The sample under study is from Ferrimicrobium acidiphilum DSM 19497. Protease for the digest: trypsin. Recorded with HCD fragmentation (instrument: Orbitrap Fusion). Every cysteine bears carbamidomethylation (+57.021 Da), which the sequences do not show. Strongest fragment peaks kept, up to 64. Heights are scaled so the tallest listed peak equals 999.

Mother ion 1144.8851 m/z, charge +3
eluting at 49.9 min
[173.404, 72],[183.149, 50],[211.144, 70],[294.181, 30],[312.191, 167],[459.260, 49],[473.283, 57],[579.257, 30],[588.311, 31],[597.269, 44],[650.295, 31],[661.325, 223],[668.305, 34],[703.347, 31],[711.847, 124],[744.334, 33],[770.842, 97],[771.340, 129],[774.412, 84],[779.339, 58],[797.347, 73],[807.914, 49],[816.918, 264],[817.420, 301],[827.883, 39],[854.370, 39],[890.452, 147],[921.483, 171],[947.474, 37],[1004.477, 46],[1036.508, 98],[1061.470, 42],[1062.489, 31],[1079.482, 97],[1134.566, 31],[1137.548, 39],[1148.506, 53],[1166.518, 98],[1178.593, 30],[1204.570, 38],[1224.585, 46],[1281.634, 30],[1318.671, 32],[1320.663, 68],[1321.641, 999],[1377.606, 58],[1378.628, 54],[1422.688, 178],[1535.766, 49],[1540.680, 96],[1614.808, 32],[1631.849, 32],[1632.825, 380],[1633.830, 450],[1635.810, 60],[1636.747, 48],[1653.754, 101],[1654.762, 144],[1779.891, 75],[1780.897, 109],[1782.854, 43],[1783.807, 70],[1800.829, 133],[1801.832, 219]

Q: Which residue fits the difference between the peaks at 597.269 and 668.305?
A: The gap equals 71.036 and corresponds to alanine (A), which has a residue mass of 71.037.

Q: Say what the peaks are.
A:
183.15,int. PL-CO
211.14,int. PL
294.18,int. PLT-H2O
312.19,int. PLT
459.26,int. FPLT
473.28,y(4)
579.26,b(6)-H2O
588.31,y(5)
597.27,b(6)
650.30,b(7)-H2O
661.33,y(12)^2
668.31,b(7)
711.85,y(13)^2
774.41,y(7)
779.34,b(8)-H2O
797.35,b(8)
807.91,y(15)-H2O^2
816.92,y(15)^2
817.42,y(15)^2 M+1
854.37,b(9)
890.45,y(16)^2
921.48,y(8)
1036.51,y(9)
1061.47,b(12)-H2O
1079.48,b(12)
1137.55,y(10)
1148.51,b(13)-H2O
1166.52,b(13)
1224.59,y(11)
1281.63,y(24)-NH3^2
1321.64,y(12)
1377.61,b(15)
1422.69,y(13)
1535.77,y(14)
1540.68,b(16)
1614.81,y(15)-H2O
1632.83,y(15)
1633.83,y(15) M+1
1636.75,b(17)-NH3
1653.75,b(17)
1654.76,b(17) M+1
1779.89,y(16)
1780.90,y(16) M+1
1783.81,b(18)-NH3
1800.83,b(18)
1801.83,b(18) M+1

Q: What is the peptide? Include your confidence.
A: GGTAYFAEGPGASPNYIFPLTPSTN(deam)FSVDNLAR
P(correct): 99%

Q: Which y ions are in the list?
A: y4, y5, y7, y8, y9, y10, y11, y12, y13, y14, y15 and y16.

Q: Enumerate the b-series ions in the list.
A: b6, b7, b8, b9, b12, b13, b15, b16, b17 and b18.

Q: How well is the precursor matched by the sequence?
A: Calculated m/z 1144.8843 implies an error of +0.7 ppm.